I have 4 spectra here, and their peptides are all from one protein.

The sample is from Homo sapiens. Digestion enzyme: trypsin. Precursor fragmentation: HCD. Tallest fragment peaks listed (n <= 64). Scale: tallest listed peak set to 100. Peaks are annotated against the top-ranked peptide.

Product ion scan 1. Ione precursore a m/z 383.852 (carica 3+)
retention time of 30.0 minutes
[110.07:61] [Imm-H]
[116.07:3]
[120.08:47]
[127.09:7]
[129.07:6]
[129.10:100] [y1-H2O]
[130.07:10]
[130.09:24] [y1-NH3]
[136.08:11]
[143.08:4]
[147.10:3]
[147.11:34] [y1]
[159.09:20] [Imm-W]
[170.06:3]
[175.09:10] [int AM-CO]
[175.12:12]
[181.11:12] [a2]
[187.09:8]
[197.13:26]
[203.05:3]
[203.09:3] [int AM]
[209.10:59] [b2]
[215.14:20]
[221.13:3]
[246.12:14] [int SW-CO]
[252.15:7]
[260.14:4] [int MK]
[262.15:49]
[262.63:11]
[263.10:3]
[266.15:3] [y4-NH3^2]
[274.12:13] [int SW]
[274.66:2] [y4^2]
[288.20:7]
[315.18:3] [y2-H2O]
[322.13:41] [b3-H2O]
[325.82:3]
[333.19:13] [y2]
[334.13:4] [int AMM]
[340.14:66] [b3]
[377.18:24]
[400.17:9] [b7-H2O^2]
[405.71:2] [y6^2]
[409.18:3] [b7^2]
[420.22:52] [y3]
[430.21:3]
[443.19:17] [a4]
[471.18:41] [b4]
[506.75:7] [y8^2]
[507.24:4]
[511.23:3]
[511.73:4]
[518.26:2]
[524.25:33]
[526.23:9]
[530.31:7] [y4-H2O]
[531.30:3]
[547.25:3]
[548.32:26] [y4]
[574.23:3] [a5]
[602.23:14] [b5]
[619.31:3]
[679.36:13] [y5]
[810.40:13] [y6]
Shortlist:
- HAMMMKSWK	high

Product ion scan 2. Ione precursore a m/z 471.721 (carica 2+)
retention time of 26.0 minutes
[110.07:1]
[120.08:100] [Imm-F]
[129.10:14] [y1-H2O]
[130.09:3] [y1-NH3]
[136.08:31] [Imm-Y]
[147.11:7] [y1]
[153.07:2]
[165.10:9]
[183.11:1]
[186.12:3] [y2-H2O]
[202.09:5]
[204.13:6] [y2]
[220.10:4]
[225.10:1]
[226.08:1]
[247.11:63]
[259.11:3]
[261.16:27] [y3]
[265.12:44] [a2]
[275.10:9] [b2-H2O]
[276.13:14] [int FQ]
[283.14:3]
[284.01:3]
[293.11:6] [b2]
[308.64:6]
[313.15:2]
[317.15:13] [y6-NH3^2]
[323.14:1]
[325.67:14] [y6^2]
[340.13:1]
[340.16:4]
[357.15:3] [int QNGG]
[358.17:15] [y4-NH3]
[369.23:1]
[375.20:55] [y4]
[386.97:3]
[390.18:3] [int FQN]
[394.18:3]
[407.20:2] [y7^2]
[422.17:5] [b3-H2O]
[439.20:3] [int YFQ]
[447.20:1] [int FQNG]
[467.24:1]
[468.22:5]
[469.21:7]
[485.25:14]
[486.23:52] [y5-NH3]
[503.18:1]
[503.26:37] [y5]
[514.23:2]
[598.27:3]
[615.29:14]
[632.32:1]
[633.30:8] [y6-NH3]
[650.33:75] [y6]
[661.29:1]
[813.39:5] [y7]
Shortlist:
- EYFQNGGK	high

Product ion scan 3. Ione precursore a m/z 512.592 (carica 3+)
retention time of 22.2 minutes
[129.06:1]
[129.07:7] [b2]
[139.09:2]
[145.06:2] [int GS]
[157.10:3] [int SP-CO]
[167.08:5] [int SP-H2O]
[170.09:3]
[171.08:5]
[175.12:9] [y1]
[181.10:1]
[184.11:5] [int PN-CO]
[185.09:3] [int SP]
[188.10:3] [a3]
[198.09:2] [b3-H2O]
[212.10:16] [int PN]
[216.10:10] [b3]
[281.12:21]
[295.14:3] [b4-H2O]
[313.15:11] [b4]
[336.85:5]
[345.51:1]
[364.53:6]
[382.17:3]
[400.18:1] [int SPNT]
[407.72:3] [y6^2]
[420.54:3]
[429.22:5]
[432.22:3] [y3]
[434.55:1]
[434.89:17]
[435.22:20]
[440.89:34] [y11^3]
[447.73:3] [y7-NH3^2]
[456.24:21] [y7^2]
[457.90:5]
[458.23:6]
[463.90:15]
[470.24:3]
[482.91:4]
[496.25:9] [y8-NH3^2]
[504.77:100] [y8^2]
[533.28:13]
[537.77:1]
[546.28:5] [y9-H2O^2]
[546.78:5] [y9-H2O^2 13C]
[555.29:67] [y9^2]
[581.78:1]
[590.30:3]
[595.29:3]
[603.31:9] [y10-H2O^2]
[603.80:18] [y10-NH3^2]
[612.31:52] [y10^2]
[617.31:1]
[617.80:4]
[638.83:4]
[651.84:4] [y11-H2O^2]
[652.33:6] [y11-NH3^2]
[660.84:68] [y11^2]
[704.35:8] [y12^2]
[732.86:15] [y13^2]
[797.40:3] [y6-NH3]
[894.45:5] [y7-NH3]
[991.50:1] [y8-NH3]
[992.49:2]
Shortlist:
- AGSPNTPPPREQER	high

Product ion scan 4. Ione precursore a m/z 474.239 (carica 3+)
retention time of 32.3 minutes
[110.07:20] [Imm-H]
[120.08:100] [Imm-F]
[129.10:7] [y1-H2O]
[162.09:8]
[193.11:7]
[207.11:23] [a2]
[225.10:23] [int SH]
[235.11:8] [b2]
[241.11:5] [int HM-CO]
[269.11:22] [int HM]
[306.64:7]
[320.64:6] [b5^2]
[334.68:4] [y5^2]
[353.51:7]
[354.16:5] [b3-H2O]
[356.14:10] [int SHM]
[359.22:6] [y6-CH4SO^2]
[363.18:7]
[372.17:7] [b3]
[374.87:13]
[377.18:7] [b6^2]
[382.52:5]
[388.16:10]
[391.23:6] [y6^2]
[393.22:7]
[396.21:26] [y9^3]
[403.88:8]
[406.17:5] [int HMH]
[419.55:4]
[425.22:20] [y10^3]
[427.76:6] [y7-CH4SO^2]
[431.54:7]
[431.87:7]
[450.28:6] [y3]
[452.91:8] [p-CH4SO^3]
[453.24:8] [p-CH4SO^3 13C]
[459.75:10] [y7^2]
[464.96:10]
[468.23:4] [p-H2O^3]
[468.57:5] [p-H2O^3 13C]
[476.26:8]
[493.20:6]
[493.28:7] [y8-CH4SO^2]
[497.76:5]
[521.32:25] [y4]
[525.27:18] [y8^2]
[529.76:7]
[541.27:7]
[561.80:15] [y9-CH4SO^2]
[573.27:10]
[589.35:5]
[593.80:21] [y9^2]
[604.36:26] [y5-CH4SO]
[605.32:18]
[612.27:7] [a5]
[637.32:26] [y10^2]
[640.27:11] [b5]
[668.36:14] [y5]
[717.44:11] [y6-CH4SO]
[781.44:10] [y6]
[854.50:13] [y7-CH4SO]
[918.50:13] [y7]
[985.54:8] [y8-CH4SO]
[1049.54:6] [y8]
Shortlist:
- FSHMHLM[+15.9949]AFRK	high

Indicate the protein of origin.
S-adenosylmethionine sensor upstream of mTORC1 (SAMTOR, Q1RMZ1).

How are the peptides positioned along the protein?
AGSPNTPPPREQER (16-29), EYFQNGGK (105-112), HAMMMKSWK (286-294), FSHMHLMAFRK (310-320).

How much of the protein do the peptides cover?
42 of the 405 residues, or 10%.